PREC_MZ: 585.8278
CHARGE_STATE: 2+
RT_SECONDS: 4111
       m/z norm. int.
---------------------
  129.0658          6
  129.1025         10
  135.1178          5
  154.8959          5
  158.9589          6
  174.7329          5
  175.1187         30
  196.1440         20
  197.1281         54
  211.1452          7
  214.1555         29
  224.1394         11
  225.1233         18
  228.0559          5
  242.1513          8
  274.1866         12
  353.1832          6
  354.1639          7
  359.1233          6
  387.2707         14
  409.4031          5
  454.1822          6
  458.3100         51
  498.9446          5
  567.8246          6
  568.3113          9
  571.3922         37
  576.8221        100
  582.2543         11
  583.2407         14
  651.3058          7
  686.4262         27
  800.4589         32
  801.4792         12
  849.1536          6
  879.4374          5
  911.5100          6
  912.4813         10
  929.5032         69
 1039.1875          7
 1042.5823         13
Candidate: QLENDIALVR
P(correct): 0.99
Protein match: 2-oxoglutarate dehydrogenase complex component E1 (RvY_08758-1, A0A1D1VBM6)
Position in protein: 901-910
Taxon: Ramazzottius varieornatus
Precursor neutral mass: 1169.641 Da
Matched peaks: 175.1187 y1 +R, 274.1866 y2 +V, 387.2707 y3 +L, 458.3100 y4 +A, 571.3922 y5 +I, 686.4262 y6 +D, 800.4589 y7 +N, 929.5032 y8 +E, 1042.5823 y9 +L, 242.1513 b2 +QL, 912.4813 y8-NH3, 224.1394 b2-H2O, 225.1233 b2-NH3, 353.1832 b3-H2O, 354.1639 b3-NH3, 582.2543 b5-H2O, 583.2407 b5-NH3, 214.1555 a2, 576.8221 precursor-H2O²⁺

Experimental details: The study covers Ramazzottius varieornatus and Hypsibius exemplaris. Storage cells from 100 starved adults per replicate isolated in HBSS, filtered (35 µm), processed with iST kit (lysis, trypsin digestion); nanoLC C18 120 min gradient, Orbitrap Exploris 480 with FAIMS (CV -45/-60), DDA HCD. Experimental condition: material: storage cells; treatment: starved 48 h. Proteolysis was carried out with trypsin. Fragment spectra were generated by HCD and measured on Orbitrap Exploris 480.